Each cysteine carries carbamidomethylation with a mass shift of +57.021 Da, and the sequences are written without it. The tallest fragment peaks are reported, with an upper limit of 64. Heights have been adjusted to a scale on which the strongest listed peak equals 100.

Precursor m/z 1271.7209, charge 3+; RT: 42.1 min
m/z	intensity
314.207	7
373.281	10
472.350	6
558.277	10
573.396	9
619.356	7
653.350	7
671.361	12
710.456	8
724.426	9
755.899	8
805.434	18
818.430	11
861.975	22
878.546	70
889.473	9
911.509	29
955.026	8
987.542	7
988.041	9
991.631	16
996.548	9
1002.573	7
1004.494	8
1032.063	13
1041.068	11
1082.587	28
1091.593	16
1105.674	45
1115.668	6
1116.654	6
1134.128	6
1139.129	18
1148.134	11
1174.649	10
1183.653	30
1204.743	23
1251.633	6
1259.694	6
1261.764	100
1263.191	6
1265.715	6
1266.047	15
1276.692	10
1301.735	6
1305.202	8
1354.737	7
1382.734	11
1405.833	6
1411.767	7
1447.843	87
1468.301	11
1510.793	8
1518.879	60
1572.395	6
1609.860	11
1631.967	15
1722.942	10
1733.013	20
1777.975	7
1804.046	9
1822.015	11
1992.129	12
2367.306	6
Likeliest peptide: TLVEDLFADKHIQVLVSTATLAWGVNLPAHTVIIK
ID confidence: 99%
Elemental formula: C177H286N44O49
Monoisotopic mass: 3812.1240 Da
Precursor error: +4.4 ppm
Bonds covered: 26 of 34
Protein match: U5 small nuclear ribonucleoprotein 200 kDa helicase (SNRNP200, O75643)
Taxon: Homo sapiens
Peaks accounted for:
- y12, 1261.76
- y13, 1447.84
- y8, 878.55
- y14, 1518.88
- y10, 1105.67
- b22++, 1183.65
- b16++, 911.51
- b20-H2O++, 1082.59
- y11, 1204.74
- b15++, 861.98
- y16, 1733.01
- b14++, 805.43
- b21-H2O++, 1139.13
- y9, 991.63
- b20++, 1091.59
- precursor-NH3+++, 1266.05
- y15, 1631.97
- b19-H2O++, 1032.06
- b6, 671.36
- y19, 1992.13
- b27++, 1468.30
- b14, 1609.86
- b16, 1822.02
- b12, 1382.73
- b21++, 1148.13
- b19++, 1041.07
- b7, 818.43
- b5, 558.28
- b15, 1722.94
- b22-H2O++, 1174.65
- y3, 373.28
- b23++, 1276.69
- b8, 889.47
- y17, 1804.05
- y5, 573.40
- y13++, 724.43
- b24++, 1305.20
- b9, 1004.49
- b13++, 755.90
- b17++, 955.03
- y6, 710.46
- b13, 1510.79
- b3, 314.21
- internal PAHTVI, 619.36
- b6-H2O, 653.35
- b25++, 1354.74
- b26++, 1411.77
- b11-H2O, 1251.63
- precursor-H2O+++, 1265.72
- y4, 472.35

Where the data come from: The material is from Homo sapiens. Experimental condition: strain: HEK293T; material: cells; treatment: control immunoprecipitation. The protease used was trypsin. The experiment used HCD for fragmentation.